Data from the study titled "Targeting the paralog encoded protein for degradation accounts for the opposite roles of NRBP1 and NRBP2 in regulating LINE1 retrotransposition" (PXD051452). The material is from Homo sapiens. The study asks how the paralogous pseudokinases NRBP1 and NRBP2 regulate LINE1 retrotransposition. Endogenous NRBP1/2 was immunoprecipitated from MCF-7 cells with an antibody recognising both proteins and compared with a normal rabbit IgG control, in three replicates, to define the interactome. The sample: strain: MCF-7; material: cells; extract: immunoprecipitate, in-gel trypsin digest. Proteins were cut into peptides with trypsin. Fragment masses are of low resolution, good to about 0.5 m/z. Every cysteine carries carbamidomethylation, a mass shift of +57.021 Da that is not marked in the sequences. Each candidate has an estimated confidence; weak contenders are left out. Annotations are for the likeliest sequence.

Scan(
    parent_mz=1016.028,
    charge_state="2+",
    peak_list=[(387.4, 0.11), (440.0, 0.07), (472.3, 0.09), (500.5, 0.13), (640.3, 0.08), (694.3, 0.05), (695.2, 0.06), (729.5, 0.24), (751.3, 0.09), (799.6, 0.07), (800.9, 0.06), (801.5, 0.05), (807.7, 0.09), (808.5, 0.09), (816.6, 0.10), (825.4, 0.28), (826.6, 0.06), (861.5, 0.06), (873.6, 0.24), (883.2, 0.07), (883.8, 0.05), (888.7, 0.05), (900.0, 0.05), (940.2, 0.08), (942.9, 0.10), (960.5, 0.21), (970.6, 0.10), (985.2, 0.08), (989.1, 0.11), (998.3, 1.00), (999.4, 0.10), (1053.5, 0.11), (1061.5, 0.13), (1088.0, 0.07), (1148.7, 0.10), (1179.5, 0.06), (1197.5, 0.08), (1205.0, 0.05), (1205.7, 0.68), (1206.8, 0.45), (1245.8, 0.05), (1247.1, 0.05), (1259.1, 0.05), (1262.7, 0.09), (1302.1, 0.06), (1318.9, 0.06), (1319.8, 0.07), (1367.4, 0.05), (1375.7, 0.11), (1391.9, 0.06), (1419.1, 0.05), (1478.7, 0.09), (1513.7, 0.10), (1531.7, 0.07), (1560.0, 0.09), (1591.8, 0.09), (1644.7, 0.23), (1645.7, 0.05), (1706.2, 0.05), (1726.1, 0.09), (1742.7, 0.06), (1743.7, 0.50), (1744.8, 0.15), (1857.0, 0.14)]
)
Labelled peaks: y3 (387.4), y4 (500.5), b5 (640.3), y6 (729.5), b6-H2O (751.3), y7-NH3 (799.6), y7 (816.6), y8 (873.6), y9 (960.5), b8 (970.6), b9-H2O (1053.5), y10 (1061.5), y11 (1148.7), b11-H2O (1197.5), y12-NH3 (1245.8), y12 (1262.7), a13 (1375.7), y13 (1391.9), y14 (1478.7), b14-H2O (1513.7), b14 (1531.7), y15 (1591.8), b15 (1644.7), b15 iso1 (1645.7), b16-H2O (1726.1), b16 (1743.7), b16 iso1 (1744.8), b17 (1857.0)
Peptide call: (+26)-IWNLSENSTSGSTQLVLR
Conf.: fairly high, 90%
Other candidates: none
Modifications: an acetaldehyde adduct on the N-terminus
Calculated monoisotopic mass: 2030.0433 Da
Species: Homo sapiens
Precursor neutral mass: 2030.041 Da
Stretches of unproven order: I1-N3, T13-Q14